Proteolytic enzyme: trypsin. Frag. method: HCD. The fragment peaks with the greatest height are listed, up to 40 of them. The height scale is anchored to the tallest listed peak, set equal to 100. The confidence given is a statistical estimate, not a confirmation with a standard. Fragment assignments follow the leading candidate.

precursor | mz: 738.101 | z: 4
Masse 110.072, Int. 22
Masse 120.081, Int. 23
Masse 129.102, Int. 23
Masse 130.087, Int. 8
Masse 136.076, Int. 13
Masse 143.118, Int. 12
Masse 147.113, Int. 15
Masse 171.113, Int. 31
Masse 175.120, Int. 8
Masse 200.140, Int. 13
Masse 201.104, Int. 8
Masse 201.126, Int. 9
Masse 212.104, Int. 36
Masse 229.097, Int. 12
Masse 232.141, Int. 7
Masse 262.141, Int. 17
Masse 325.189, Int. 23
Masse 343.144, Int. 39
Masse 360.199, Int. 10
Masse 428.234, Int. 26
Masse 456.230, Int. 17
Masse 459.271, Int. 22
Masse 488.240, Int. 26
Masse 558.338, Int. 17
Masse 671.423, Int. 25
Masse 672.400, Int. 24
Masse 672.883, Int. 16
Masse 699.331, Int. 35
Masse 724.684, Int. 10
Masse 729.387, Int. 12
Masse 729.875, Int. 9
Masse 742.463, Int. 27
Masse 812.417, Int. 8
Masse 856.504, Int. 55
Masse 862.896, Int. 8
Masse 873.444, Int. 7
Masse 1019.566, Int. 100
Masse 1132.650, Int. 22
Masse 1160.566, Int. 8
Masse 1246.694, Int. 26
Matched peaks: {"y1 +K": 147.11, "y2 +D": 262.14, "y4 +PE": 488.24, "y6 +PN": 699.33, "y7 +I": 812.42, "y10 +PNH": 1160.57, "b2 +LG": 171.11, "y1-H2O": 129.10, "y1-NH3": 130.09, "a2": 143.12, "internal-LNP": 325.19, "H immonium": 110.07, "F immonium": 120.08}
Potential peptides:
1) LGADTFGSLHLNPDGM(ox)FPNHIPNPEDK (high, 90%)
Formula: C130H193N35O42S
Theoretical neutral mass: 2948.3763 Da
Likely co-fragmented peptide: MPNIYNALVVQGR (2+), giving y1 175.12, y2 232.14, b3 343.14, y3 360.20, b4 456.23, y4 459.27, y5 558.34, y6 671.42, y7 742.46, y8 856.50, y9 1019.57, y10 1132.65, y11 1246.69